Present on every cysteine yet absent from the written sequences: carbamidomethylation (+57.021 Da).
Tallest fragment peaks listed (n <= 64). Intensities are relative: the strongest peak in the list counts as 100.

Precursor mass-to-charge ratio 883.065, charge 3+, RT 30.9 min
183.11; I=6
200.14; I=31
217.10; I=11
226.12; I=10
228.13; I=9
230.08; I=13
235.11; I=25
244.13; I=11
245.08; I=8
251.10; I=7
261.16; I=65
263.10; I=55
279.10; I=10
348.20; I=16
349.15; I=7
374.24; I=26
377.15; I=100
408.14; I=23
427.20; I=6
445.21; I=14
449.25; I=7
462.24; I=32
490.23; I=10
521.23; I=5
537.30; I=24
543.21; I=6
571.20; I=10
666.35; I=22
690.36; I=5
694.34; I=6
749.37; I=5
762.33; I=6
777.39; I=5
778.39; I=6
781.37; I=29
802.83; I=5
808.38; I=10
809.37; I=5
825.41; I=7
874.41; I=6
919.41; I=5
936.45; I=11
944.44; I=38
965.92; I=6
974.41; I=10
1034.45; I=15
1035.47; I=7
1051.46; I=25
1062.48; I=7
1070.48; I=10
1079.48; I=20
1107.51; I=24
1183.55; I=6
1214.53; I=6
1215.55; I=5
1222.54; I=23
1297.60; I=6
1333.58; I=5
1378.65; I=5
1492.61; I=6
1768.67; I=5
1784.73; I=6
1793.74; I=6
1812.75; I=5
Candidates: {"FDNIPLHTMNNQDYYDEYINK": "very high, 99%"}
Calculated mass: 2646.1697 Da
Share of listed intensity explained: 76%
Bonds covered: 14 of 20
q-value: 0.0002
Observed mass: 2646.173 Da
Order not shown by the fragments: F1-D2, P5-L6, H7-N10, N20-K21
Fragment matches: int. NI-CO = 200.14 | int. NI = 228.13 | int. DN = 230.08 | a2 = 235.11 | y2-NH3 = 244.13 | int. DE = 245.08 | int. DY-CO = 251.10 | y2 = 261.16 | b2 = 263.10 | int. DY = 279.10 | int. PLH = 348.20 | a3 = 349.15 | y3 = 374.24 | b3 = 377.15 | int. YDE = 408.14 | int. PLHT = 449.25 | a4 = 462.24 | b4 = 490.23 | int. DEYI = 521.23 | y4 = 537.30 | int. YYDE = 571.20 | y5 = 666.35 | b13-NH3++ = 762.33 | y6 = 781.37 | y7 = 944.44 | y15-NH3++ = 965.92 | y15++ = 974.41 | y17-H2O++ = 1070.48 | y17++ = 1079.48 | y8 = 1107.51 | b10 = 1183.55 | y9 = 1222.54 | b11 = 1297.60 | y10-NH3 = 1333.58 | y14-NH3 = 1793.74

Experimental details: Sample details: organism: Plasmodium falciparum; strain: NF54; extract: streptavidin pull-down of biotinylated proteins; method: nanoLC-MS/MS Orbitrap Exploris 480 DDA positive mode. Digested with trypsin. Fragmentation technique: HCD.